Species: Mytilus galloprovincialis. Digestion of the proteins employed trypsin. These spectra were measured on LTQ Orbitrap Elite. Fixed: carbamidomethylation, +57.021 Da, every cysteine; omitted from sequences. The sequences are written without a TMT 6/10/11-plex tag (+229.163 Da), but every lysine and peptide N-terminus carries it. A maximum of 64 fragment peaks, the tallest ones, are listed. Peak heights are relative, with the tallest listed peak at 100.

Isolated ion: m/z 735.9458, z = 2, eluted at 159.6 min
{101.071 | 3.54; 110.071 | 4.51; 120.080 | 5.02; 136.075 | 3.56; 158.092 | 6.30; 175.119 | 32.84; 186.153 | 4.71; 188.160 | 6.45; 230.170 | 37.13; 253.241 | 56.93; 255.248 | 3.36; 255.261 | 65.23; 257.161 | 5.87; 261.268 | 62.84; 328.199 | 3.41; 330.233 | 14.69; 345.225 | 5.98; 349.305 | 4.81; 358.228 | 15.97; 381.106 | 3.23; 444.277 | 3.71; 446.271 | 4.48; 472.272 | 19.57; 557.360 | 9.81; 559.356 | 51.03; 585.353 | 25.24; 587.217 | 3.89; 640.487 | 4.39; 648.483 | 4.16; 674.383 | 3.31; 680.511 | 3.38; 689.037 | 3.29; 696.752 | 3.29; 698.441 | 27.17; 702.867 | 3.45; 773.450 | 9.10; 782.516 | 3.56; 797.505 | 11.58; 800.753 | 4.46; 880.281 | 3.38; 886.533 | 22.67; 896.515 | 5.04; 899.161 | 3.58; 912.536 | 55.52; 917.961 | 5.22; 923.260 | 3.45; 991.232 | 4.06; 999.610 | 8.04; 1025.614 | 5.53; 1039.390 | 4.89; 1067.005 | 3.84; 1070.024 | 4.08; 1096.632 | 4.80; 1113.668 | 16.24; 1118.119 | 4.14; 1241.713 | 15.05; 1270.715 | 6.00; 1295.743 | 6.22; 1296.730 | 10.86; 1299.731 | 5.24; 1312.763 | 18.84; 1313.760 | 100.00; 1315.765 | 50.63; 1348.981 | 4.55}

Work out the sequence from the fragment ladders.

With m/z 735.9458 and charge 2+, the precursor has a neutral mass of 1469.877 Da.

Here is the y series, read from the C-terminus and starting from water plus a proton (19.018):
y1 175.119: +156.101 = R
y3 345.225: +170.106 = possibly A + V, or G + L/I (order not shown)
y4 446.271: +101.046 = T
y5 559.356: +113.085 = L/I
y6 674.383: +115.027 = D
y7 773.450: +99.067 = V
y8 886.533: +113.083 = L/I
y9 999.610: +113.077 = L/I
y10 1113.668: +114.058 = N
Whole peptide (MH+) minus the last y ion: 357.22 = Q with the terminal +229.16

b-ion ladder, read starting at the N-terminus, from a single proton (1.007):
b1 358.228: +357.221 = Q with the terminal +229.16
b2 472.272: +114.044 = N
b3 585.353: +113.081 = L/I
b4 698.441: +113.088 = L/I
b5 797.505: +99.064 = V
b6 912.536: +115.031 = D
b7 1025.614: +113.078 = L/I

What the steps support is QNLLVDLT{170.106}R; they leave the rest open. L is written for L/I.

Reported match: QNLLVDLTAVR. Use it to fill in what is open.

The gap of 170.106 is AV, calculated 170.106.
The whole peptide comes to 1469.877 Da, against 1469.877 measured.

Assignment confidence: 99%
Fragment ions: 175.119 is y1, 345.225 is y3, 446.271 is y4, 559.356 is y5, 674.383 is y6, 773.450 is y7, 886.533 is y8, 999.610 is y9, 1113.668 is y10, 358.228 is b1, 472.272 is b2, 585.353 is b3, 698.441 is b4, 797.505 is b5, 912.536 is b6, 1025.614 is b7, 158.092 is y1-NH3, 257.161 is y2-NH3, 328.199 is y3-NH3, 1096.632 is y10-NH3, 330.233 is a1, 444.277 is a2, 557.360 is a3, 101.071 is Q immonium, 230.170 is tag ion